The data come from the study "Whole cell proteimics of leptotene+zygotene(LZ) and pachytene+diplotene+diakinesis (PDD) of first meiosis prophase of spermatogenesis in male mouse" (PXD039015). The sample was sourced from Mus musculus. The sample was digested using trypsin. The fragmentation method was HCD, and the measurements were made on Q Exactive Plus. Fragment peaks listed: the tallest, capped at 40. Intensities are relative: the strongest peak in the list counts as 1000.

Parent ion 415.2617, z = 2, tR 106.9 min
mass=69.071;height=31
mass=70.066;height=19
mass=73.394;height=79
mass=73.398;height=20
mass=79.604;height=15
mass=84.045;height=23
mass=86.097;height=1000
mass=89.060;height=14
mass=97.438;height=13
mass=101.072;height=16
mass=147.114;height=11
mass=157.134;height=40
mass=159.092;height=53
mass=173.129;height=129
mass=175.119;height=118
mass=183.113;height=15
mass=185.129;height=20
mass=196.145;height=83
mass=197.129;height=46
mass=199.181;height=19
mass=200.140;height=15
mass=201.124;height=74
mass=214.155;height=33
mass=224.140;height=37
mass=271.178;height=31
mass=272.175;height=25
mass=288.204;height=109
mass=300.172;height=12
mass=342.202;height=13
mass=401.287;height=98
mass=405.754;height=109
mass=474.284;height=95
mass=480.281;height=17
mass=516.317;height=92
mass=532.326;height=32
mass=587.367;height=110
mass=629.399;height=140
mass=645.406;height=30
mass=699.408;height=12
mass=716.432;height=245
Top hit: ISLDLLR
Estimated confidence: 65%
Competing matches: LSLDILR (confidence 30%)
Leucine and isoleucine cannot be told apart here.
Assigned peaks for the leading candidate:
y1 +R	175.119
y2 +L	288.204
y3 +L	401.287
y4 +D	516.317
y5 +L	629.399
y6 +S	716.432
b2 +IS	201.124
y2-17	271.178
y6-17	699.408
b2-18	183.113
a2	173.129
internal-LDL	342.202
imm L/I	86.097